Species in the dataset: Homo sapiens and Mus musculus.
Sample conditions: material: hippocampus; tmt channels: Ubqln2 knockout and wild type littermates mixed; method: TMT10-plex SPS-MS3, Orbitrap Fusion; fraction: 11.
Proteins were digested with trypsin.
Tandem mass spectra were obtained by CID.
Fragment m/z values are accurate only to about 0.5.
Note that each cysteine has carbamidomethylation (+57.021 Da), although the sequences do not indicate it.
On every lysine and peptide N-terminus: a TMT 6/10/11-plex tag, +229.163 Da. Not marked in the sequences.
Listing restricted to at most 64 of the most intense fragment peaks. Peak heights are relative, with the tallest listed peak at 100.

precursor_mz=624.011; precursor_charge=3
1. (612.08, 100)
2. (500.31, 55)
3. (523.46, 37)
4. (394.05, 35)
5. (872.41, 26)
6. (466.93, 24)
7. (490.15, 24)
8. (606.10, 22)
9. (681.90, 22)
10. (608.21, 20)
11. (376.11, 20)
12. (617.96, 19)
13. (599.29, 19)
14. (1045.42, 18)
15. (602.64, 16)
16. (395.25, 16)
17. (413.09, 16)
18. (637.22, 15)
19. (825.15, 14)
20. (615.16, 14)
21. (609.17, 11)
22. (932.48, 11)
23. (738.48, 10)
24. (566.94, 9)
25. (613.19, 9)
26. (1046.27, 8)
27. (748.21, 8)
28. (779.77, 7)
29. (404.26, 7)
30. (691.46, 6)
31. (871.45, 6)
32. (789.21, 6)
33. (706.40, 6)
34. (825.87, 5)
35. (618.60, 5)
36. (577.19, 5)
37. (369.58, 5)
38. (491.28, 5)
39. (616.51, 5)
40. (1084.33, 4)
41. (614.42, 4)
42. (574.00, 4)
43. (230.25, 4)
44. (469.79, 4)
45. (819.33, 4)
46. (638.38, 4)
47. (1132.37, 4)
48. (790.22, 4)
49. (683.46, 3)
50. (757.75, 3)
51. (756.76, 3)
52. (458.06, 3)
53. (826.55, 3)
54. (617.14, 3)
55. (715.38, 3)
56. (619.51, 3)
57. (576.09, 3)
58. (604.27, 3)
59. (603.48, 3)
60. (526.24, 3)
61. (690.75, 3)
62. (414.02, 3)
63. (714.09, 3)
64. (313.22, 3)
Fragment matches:
- 369.58: y4^2
- 376.11: y1
- 413.09: y5^2
- 466.93: b6^2
- 469.79: y6^2
- 490.15: y2
- 491.28: y2 13C
- 523.46: b7^2
- 526.24: y7^2
- 566.94: b8^2
- 577.19: a3
- 608.21: b9-18^2
- 617.96: precursor-18^3
- 637.22: y3
- 638.38: y3 13C
- 681.90: b10-18^2
- 690.75: b10^2
- 756.76: y11^2
- 819.33: b5
- 825.15: y5
- 932.48: b6
- 1045.42: b7
- 1046.27: b7 13C
- 1132.37: b8
Best candidate: QSCTILISTM[+15.9949]NK
Confidence: firm
PTMs: oxidation on M10; Formula: C73[13C]8H142N18[15N]2O25S2; Cleavages seen: 8 of 11; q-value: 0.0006; Taxon: Mus musculus; Precursor neutral mass: 1869.011 Da